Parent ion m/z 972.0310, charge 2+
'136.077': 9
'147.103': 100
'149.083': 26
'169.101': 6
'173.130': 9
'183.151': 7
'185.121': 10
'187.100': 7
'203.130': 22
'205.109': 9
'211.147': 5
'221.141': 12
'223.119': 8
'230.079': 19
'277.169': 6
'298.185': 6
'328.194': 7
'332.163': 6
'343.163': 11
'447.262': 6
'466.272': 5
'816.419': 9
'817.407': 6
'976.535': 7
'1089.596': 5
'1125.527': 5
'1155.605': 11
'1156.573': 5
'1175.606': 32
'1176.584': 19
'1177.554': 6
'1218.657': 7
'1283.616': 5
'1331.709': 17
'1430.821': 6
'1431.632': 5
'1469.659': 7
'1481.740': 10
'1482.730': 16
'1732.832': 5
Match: unknown

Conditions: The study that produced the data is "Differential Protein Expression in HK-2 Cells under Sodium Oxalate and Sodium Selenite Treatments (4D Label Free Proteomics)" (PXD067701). The sample was sourced from Homo sapiens. Recorded for this sample: strain: HK-2; material: cells. The proteins underwent trypsin digestion. Spectra were recorded on Q Exactive using HCD fragmentation.